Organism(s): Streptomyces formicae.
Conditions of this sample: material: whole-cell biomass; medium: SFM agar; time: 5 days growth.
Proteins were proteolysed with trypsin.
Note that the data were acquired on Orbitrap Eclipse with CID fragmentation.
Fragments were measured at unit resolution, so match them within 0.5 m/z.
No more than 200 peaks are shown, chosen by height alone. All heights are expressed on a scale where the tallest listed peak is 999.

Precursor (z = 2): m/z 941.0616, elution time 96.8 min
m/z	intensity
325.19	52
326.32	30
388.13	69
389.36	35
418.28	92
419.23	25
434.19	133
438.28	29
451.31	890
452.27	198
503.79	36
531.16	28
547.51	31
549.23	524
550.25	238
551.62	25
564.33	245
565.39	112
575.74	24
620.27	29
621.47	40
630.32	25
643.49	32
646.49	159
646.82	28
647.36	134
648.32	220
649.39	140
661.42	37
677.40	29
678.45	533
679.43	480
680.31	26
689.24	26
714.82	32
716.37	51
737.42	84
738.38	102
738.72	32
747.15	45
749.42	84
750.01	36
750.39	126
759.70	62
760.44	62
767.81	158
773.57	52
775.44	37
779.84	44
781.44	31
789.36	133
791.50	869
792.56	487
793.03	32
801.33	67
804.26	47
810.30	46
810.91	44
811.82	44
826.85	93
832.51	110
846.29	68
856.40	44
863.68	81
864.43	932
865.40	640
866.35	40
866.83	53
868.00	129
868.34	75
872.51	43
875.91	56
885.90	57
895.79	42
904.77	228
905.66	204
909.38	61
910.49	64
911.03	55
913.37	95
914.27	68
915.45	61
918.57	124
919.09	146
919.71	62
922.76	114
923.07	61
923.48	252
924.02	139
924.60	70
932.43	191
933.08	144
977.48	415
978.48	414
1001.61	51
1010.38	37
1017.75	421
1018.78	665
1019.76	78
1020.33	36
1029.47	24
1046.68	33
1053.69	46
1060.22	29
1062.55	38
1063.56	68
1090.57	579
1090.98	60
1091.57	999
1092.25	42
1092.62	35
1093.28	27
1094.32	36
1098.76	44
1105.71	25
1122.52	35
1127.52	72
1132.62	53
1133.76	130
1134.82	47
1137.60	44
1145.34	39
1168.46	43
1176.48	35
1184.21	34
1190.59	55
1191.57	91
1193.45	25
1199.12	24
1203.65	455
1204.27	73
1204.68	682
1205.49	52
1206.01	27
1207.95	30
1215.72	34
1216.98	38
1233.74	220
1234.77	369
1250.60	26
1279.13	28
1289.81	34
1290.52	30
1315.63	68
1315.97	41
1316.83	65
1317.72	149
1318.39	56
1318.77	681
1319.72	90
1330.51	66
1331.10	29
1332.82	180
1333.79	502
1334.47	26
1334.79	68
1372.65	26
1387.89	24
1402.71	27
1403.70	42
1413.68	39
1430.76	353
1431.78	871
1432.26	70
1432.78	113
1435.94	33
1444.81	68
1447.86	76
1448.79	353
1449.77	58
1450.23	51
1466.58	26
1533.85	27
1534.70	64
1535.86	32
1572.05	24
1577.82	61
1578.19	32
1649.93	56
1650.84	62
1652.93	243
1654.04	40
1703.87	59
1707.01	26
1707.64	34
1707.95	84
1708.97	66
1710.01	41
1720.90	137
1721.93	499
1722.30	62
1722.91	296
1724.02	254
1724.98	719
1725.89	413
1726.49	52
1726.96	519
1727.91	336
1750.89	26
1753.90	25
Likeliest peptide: (tmtpro)-EDVTDLILNIK(tmtpro), confident, 99%
Mods: a TMTpro tag on the N-terminus and a TMTpro tag on K11
Precursor error: -1.6 ppm
Bond coverage: 10 of 10
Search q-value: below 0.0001
Species: Streptomyces formicae
Measured neutral mass: 1880.109 Da
Order not shown by the fragments: none
Identified fragments: 434.19 is b1+; 451.31 is y1+; 452.27 is y1+ isotope; 531.16 is b2-H2O+; 549.23 is b2+; 550.25 is b2+ isotope; 564.33 is y2+; 565.39 is y2+ isotope; 620.27 is a3+; 630.32 is b3-H2O+; 648.32 is b3+; 661.42 is y3-NH3+; 678.45 is y3+; 749.42 is b4+; 791.50 is y4+; 792.56 is y4+ isotope; 864.43 is b5+; 865.40 is b5+ isotope; 977.48 is b6+; 1017.75 is y6+; 1090.57 is b7+; 1132.62 is y7+; 1203.65 is b8+; 1215.72 is y8-H2O+; 1233.74 is y8+; 1317.72 is b9+; 1332.82 is y9+; 1430.76 is b10+; 1447.86 is y10+